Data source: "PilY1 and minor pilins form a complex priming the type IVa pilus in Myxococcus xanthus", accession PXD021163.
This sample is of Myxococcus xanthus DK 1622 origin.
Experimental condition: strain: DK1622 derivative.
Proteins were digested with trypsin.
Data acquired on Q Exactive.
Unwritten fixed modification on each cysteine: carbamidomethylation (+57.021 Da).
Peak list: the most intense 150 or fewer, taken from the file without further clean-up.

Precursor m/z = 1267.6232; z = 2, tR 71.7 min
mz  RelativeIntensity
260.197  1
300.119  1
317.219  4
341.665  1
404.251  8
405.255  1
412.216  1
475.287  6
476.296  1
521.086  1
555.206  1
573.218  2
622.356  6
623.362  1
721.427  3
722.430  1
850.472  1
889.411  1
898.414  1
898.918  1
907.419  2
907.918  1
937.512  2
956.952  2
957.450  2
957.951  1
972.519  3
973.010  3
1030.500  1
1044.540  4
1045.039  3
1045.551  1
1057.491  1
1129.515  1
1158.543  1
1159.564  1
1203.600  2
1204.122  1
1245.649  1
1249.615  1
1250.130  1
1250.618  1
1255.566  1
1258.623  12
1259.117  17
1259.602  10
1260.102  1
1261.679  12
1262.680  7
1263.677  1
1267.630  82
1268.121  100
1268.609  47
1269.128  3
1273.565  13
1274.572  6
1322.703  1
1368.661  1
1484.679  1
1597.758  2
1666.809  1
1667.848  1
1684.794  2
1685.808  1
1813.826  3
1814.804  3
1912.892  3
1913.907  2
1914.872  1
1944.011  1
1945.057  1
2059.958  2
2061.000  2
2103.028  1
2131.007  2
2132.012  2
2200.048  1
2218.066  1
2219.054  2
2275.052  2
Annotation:
y2 +IK 260.197
y3 +G 317.219
y4 +S 404.251
y5 +A 475.287
y6 +F 622.356
y7 +V 721.427
y8 +E 850.472
y9 +S 937.512
y12 +PNL 1261.679
y18 1944.011
y18^2 972.519
y20^2 +GS 1044.540
b11 1158.543
b12 +D 1273.565
b14 +PN 1484.679
b15 +L 1597.758
b16 +S 1684.794
b17 +E 1813.826
b17^2 907.419
b18 +V 1912.892
b18^2 956.952
b19 +F 2059.958
b19^2 1030.500
b20 +A 2131.007
b21 +S 2218.066
b22 +G 2275.052
b3-H2O 300.119
b6-H2O 573.218
b12-H2O 1255.566
b17-H2O^2 898.414
b17-NH3^2 898.918
b20-NH3^2 1057.491
b21-H2O 2200.048
b22-NH3^2 1129.515
p-H2O^2 1258.623
p^2 1267.630
y4 isotope 405.255
y6 isotope 623.362
y7 isotope 722.430
b17^2 isotope 907.918
b18^2 isotope 957.450
b18^2 2nd isotope 957.951
y20^2 isotope 1045.039
p-H2O^2 isotope 1259.117
y12 isotope 1262.680
y12 2nd isotope 1263.677
p^2 isotope 1268.121
b12 isotope 1274.572
b16 isotope 1685.808
b18 isotope 1913.907
b20 isotope 2132.012
b21 isotope 2219.054
Sequence: ESTEGSPSNLRDPNLSEVFASGIK [50%]; alternatively ESTEGSPSNLRDPNLSEVFASGLK [50%]
The I/L forms fit the peaks equally well.